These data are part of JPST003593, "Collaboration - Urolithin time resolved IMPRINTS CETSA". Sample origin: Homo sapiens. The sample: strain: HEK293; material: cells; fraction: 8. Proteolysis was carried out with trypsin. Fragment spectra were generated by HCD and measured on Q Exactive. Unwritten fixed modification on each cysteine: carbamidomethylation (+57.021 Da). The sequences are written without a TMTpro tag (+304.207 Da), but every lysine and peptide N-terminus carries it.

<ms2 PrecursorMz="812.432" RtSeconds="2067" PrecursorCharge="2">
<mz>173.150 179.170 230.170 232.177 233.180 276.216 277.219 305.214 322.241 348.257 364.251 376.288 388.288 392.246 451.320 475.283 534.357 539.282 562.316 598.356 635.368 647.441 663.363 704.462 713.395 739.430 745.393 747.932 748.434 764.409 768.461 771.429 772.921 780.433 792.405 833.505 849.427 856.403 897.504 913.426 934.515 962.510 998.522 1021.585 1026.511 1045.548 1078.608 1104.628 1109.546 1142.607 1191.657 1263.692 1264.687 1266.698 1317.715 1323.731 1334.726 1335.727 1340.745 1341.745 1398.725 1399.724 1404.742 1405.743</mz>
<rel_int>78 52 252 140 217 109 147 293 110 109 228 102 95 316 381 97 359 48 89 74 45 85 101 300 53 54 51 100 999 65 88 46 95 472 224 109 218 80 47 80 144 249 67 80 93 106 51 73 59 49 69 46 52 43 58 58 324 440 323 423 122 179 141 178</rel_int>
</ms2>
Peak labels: 451.32 = y1 | 598.36 = y2 | 768.46 = y4 | 897.50 = y5 | 392.25 = b1 | 539.28 = b2 | 856.40 = b5 | 913.43 = b6 | 1026.51 = b7 | 534.36 = y2-CH4SO | 647.44 = y3-CH4SO | 704.46 = y4-CH4SO | 833.51 = y5-CH4SO | 1021.59 = y7-CH4SO | 475.28 = b2-CH4SO | 562.32 = b3-CH4SO | 663.36 = b4-CH4SO | 792.41 = b5-CH4SO | 849.43 = b6-CH4SO | 962.51 = b7-CH4SO | 1109.55 = b8-CH4SO | 364.25 = a1 | 780.43 = parent-CH4SO 2+ | 305.21 = cleaved tag
Best hit: SM[Oxidation]STEGLM[Oxidation]K, probability 90%
PTMs: oxidation on M2 and oxidation on M8; Chemical formula: C55[13C]14H120N12[15N]4O23S2; Calculated mass: 1622.8505 Da; Intensity explained: 42%; Bond coverage: 7 of 8; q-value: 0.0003; Protein match: Citrate synthase, mitochondrial (CS, O75390); Location: 451-459; Species: Homo sapiens; Order taken from the database: S3-T4